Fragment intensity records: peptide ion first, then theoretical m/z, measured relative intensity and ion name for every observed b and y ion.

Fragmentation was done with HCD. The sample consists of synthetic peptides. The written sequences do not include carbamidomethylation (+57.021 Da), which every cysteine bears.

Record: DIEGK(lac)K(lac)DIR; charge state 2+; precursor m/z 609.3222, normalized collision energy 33
(175.119 24) "y1"
(229.118 33) "b2"
(288.203 61) "y2"
(358.161 5) "b3"
(402.235 4) "y5^2+"
(403.230 24) "y3"
(415.182 2) "b4"
(430.745 4) "y6^2+"
(495.267 2) "y7^2+"
(603.346 39) "y4"
(615.298 2) "b5"
(803.462 12) "y5"
(860.484 97) "y6"
(989.526 100) "y7"

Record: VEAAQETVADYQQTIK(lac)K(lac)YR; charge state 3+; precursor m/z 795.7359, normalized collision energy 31
(175.119 65) "y1"
(229.118 51) "b2"
(300.155 31) "b3"
(338.182 38) "y2"
(369.711 11) "y4^2+"
(371.193 26) "b4"
(426.253 14) "y5^2+"
(499.251 13) "b5"
(538.298 54) "y3"
(540.806 1) "y7^2+"
(604.835 1) "y8^2+"
(628.294 16) "b6"
(686.367 1) "y9^2+"
(729.341 9) "b7"
(738.414 100) "y4"
(779.399 30) "y11^2+"
(828.410 8) "b8"
(851.499 52) "y5"
(879.457 1) "y13^2+"
(899.447 4) "b9"
(952.546 65) "y6"
(1014.474 24) "b10"
(1080.605 43) "y7"
(1143.566 2) "y18^2+"
(1177.537 1) "b11"
(1208.663 12) "y8"
(1371.727 7) "y9"
(1433.654 1) "b13"
(1486.754 1) "y10"
(1534.702 2) "b14"
(1557.791 3) "y11"
(1656.859 1) "y12"

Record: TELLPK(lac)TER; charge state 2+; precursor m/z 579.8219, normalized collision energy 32
(175.119 16) "y1"
(231.098 84) "b2"
(304.162 2) "y2"
(344.182 53) "b3"
(351.693 24) "y5^2+"
(405.209 5) "y3"
(408.235 7) "y6^2+"
(428.245 1) "b7^2+"
(457.266 1) "b4"
(605.325 2) "y4"
(702.378 100) "y5"
(815.462 25) "y6"
(928.546 25) "y7"
(1057.589 2) "y8"

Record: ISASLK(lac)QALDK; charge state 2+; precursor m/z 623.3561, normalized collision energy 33
(147.113 15) "y1"
(201.123 37) "b2"
(262.140 24) "y2"
(272.160 5) "b3"
(359.193 9) "b4"
(375.224 14) "y3"
(387.721 5) "y6^2+"
(436.248 2) "b8^2+"
(444.263 9) "y7^2+"
(446.261 30) "y4"
(472.277 6) "b5"
(487.779 8) "y8^2+"
(523.298 4) "y9^2+"
(566.814 3) "y10^2+"
(574.320 36) "y5"
(672.393 2) "b6"
(774.436 73) "y6"
(800.451 1) "b7"
(871.488 4) "b8"
(887.520 38) "y7"
(974.552 69) "y8"
(1045.589 71) "y9"
(1099.599 1) "b10"
(1132.621 100) "y10"

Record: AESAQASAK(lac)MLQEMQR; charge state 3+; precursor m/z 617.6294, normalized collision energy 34
(175.119 53) "y1"
(201.087 28) "b2"
(288.119 13) "b3"
(303.178 16) "y2"
(359.156 4) "b4"
(402.705 3) "y6^2+"
(434.218 35) "y3"
(487.215 7) "b5"
(558.252 12) "b6"
(563.261 52) "y4"
(568.284 4) "y8^2+"
(645.284 5) "b7"
(691.319 100) "y5"
(716.321 7) "b8"
(804.403 81) "y6"
(916.437 11) "b9"
(935.444 69) "y7"
(1047.478 4) "b10"
(1135.560 19) "y8"
(1206.597 10) "y9"
(1293.629 14) "y10"
(1364.666 7) "y11"

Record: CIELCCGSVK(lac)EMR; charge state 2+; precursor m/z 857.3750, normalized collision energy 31
(175.119 100) "y1"
(306.159 46) "y2"
(435.202 18) "y3"
(635.318 34) "y4"
(734.387 20) "y5"
(821.419 7) "y6"
(878.440 42) "y7"

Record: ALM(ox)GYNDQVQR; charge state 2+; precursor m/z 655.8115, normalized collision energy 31
(175.119 37) "y1"
(185.128 31) "b2"
(303.178 25) "y2"
(323.169 4) "y5^2+"
(332.164 14) "b3"
(389.185 8) "b4"
(402.246 15) "y3"
(461.723 2) "y7^2+"
(490.233 59) "y8^2+"
(530.305 20) "y4"
(620.293 18) "y10^2+"
(645.331 13) "y5"
(759.374 53) "y6"
(922.438 19) "y7"
(979.459 100) "y8"
(1126.495 23) "y9"
(1136.504 4) "b10"

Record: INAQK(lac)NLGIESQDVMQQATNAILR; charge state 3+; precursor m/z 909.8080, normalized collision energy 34
(175.119 80) "y1"
(228.134 33) "b2"
(288.203 40) "y2"
(299.171 15) "b3"
(371.198 5) "b6^2+"
(401.287 17) "y3"
(427.230 14) "b4"
(456.251 6) "b8^2+"
(472.324 21) "y4"
(586.367 25) "y5"
(627.346 17) "b5"
(687.415 61) "y6"
(741.389 16) "b6"
(742.373 8) "b13^2+"
(758.452 90) "y7"
(854.473 22) "b7"
(886.510 88) "y8"
(911.495 19) "b8"
(1014.569 95) "y9"
(1024.579 12) "b9"
(1145.609 100) "y10"
(1153.621 11) "b10"
(1240.653 5) "b11"
(1244.678 23) "y11"
(1359.705 24) "y12"
(1487.763 6) "y13"
(1574.796 5) "y14"
(1703.838 6) "y15"

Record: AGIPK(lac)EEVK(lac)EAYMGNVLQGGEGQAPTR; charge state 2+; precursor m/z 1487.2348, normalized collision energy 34
(175.119 22) "y1"
(373.219 53) "y3"
(444.257 29) "y4"
(572.315 7) "y5"
(629.337 50) "y6"
(797.404 14) "b7"
(815.401 15) "y8"
(872.422 100) "y9"
(896.472 13) "b8"
(1000.481 68) "y10"
(1113.565 73) "y11"
(1212.633 24) "y12"
(1225.631 14) "b10"
(1326.676 20) "y13"
(1383.698 95) "y14"
(1514.738 59) "y15"
(1677.801 44) "y16"
(1748.839 62) "y17"
(1877.881 27) "y18"

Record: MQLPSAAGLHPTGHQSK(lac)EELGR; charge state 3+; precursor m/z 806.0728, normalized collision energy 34
(175.119 7) "y1"
(232.140 4) "y2"
(260.106 100) "b2"
(345.224 7) "y3"
(373.190 8) "b3"
(474.267 4) "y4"
(578.291 2) "y9^2+"
(603.310 3) "y5"
(628.312 1) "b6"
(631.322 1) "b13^2+"
(657.326 2) "y11^2+"
(705.852 12) "y12^2+"
(756.371 2) "b8"
(774.382 9) "y13^2+"
(803.426 4) "y6"
(830.924 3) "y14^2+"
(859.434 10) "y15^2+"
(890.458 10) "y7"
(894.953 6) "y16^2+"
(930.472 9) "y17^2+"
(973.988 13) "y18^2+"
(1018.516 12) "y8"
(1022.514 77) "y19^2+"
(1079.056 13) "y20^2+"
(1155.575 5) "y9"
(1212.597 7) "y10"
(1313.644 6) "y11"
(1410.697 78) "y12"
(1547.756 11) "y13"
(1717.862 2) "y15"